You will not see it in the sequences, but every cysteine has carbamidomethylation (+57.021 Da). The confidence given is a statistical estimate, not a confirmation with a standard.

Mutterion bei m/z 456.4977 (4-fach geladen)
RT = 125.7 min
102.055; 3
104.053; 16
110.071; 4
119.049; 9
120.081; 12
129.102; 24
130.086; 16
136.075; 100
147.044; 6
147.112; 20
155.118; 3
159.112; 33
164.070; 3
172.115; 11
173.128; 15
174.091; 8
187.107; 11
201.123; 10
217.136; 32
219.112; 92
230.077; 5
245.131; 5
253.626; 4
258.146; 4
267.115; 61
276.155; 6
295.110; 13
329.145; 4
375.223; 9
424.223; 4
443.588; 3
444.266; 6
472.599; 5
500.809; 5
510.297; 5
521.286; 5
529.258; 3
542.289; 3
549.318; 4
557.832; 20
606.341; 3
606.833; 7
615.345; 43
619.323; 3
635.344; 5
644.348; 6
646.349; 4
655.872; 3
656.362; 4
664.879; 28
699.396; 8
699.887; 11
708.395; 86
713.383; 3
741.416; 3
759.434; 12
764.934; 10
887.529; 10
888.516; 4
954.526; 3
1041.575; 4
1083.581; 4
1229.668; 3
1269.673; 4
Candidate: YMLSVDNLKLRDVEK 0.99
Mods: none; Formula: C80H135N21O25S; Precursor mass error: -2.3 ppm; Precursor neutral mass: 1821.962 Da
Ion assignments:
102.055; 3 = Imm-E
104.053; 16 = Imm-M
110.071; 4 = unknown
119.049; 9 = unknown
120.081; 12 = unknown
129.102; 24 = y1-H2O+
130.086; 16 = y1-NH3+
136.075; 100 = Imm-Y
147.044; 6 = unknown
147.112; 20 = y1+
155.118; 3 = unknown
159.112; 33 = SV-CO internal
164.070; 3 = unknown
172.115; 11 = unknown
173.128; 15 = LS-CO internal
174.091; 8 = unknown
187.107; 11 = SV internal
201.123; 10 = LS internal
217.136; 32 = ML-CO internal
219.112; 92 = unknown
230.077; 5 = DN internal
245.131; 5 = ML internal
253.626; 4 = unknown
258.146; 4 = y2-H2O+
267.115; 61 = a2+
276.155; 6 = y2+
295.110; 13 = b2+
329.145; 4 = VDN internal
375.223; 9 = y3+
424.223; 4 = unknown
443.588; 3 = y11+++
444.266; 6 = y7++
472.599; 5 = y12+++
500.809; 5 = y8++
510.297; 5 = y13+++
521.286; 5 = unknown
529.258; 3 = unknown
542.289; 3 = unknown
549.318; 4 = y9-NH3++
557.832; 20 = y9++
606.341; 3 = y10-H2O++
606.833; 7 = y10-NH3++
615.345; 43 = y10++
619.323; 3 = unknown
635.344; 5 = unknown
644.348; 6 = unknown
646.349; 4 = y5+
655.872; 3 = y11-H2O++
656.362; 4 = y11-NH3++
664.879; 28 = y11++
699.396; 8 = unknown
699.887; 11 = y12-NH3++
708.395; 86 = y12++
713.383; 3 = unknown
741.416; 3 = unknown
759.434; 12 = y6+
764.934; 10 = y13++
887.529; 10 = y7+
888.516; 4 = unknown
954.526; 3 = unknown
1041.575; 4 = unknown
1083.581; 4 = unknown
1229.668; 3 = unknown
1269.673; 4 = unknown

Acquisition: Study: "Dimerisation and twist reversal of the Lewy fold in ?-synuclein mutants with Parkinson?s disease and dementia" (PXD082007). The analysed material came from Homo sapiens. Enzyme: trypsin. The data were collected using HCD fragmentation.